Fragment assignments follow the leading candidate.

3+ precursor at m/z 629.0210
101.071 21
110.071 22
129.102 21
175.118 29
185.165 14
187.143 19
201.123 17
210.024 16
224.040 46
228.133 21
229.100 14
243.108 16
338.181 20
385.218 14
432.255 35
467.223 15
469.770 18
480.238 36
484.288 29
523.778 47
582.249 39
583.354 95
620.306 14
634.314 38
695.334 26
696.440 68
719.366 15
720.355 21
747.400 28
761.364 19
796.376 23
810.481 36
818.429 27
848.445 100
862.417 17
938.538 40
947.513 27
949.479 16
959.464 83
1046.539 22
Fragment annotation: y3 at 432.255 | y5 at 634.314 | y6 at 747.400 | y7 at 848.445 | y8 at 947.513 | b3 at 385.218 | b4 at 484.288 | b5 at 583.354 | b6 at 696.440 | b7 at 810.481 | b8 at 938.538 | b8 2+ at 469.770 | y1-H2O at 129.102 | VT internal at 201.123 | IN internal at 228.133 | NQ internal at 243.108 | imm. Q at 101.071
Proposed peptides:
1. RIDVVINQVTISDERK (tentative)
2. RIDVVINQVTLSDERK (tentative)

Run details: Enzymatic digestion was performed using trypsin. Mass spectrometer: Q Exactive HF.